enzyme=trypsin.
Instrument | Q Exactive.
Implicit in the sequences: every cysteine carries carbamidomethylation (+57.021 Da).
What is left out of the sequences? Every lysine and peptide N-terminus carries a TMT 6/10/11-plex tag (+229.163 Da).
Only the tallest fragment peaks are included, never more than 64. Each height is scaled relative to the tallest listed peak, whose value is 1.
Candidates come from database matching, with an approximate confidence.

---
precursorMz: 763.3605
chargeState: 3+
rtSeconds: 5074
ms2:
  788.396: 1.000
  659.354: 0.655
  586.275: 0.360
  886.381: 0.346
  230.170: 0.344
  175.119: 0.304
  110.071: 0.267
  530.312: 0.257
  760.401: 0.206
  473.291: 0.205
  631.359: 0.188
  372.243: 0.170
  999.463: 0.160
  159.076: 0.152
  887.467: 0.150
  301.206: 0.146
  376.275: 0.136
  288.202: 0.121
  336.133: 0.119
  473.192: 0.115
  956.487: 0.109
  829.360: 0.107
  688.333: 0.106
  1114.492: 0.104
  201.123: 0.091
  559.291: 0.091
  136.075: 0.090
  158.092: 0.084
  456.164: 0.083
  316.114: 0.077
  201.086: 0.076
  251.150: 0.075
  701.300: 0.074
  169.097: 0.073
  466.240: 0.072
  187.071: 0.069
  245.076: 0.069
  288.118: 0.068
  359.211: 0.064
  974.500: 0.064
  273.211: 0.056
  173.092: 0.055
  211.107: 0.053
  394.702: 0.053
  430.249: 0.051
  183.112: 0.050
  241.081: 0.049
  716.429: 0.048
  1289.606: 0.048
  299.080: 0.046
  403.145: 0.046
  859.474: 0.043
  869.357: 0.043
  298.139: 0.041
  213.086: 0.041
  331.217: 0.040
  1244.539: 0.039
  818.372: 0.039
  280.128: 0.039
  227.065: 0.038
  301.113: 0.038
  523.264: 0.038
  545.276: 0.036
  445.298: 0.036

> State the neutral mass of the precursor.
The value is 2287.060 Da, the product of (m/z − 1.00728) and 3.

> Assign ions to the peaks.
788.396 is b6, 659.354 is b5, 586.275 is y4, 886.381 is y8, 230.170 is whole tag, 110.071 is Imm-H, 530.312 is b4, 760.401 is a6, 473.291 is b3, 631.359 is a5, 372.243 is b2, 999.463 is y9, 159.076 is y1-NH3, 887.467 is b7, 301.206 is b1, 336.133 is y2, 473.192 is y3, 956.487 is b8-H2O, 829.360 is y7, 1114.492 is y10, 158.092 is y1-H2O, 456.164 is y3-NH3, 316.114 is int. GEE, 201.086 is int. AE, 251.150 is int. LH, 701.300 is y5, 187.071 is int. GE, 245.076 is int. ED, 288.118 is int. TGE, 974.500 is b8, 273.211 is a1, 173.092 is int. AT, 1289.606 is b11, 403.145 is int. SAED, 859.474 is a7, 869.357 is y8-NH3, 227.065 is int. ED-H2O, 301.113 is int. GGAD, 445.298 is a3

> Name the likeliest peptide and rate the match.
* AATGEEVSAEDLGGADLHCR(+0.98) (good)

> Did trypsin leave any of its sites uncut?
None were missed.

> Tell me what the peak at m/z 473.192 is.
That's y3 at m/z 473.192, in other words the last 3 residues (HCR), charge 1+.

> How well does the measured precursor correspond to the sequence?
The computed m/z is 763.3603; the error is therefore +0.3 ppm.

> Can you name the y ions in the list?
y2, y3, y4, y5, y7, y8, y9 and y10.